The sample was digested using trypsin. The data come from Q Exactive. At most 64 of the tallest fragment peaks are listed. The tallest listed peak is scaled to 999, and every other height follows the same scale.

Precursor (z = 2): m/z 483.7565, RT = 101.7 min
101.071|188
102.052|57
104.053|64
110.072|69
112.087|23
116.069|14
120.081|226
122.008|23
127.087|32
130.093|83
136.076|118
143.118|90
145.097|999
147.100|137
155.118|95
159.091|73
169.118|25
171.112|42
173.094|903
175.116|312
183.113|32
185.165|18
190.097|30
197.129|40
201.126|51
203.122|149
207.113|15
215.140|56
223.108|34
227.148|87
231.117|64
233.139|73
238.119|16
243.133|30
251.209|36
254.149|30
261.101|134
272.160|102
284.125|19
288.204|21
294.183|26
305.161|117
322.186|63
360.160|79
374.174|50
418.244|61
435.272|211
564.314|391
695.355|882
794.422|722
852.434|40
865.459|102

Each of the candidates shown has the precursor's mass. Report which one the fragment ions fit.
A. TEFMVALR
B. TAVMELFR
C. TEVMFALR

B
Matched b and y ion counts: 3 for A, 9 for B and 3 for C.

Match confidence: confident
Fragment annotation:
ion	m/z
y1	175.12
y2	322.19
y3	435.27
y4	564.31
y5	695.36
y6	794.42
y7	865.46
b2	173.09
b3	272.16
y2-NH3	305.16
y3-NH3	418.24
b3-H2O	254.15
a2	145.10
internal-AV-CO	143.12
internal-AV	171.11
internal-VM-CO	203.12
internal-EL-CO	215.14
internal-VM	231.12
internal-EL	243.13
internal-VME	360.16
internal-MEL	374.17
imm(M)	104.05
imm(R-NH3)	112.09
imm(F)	120.08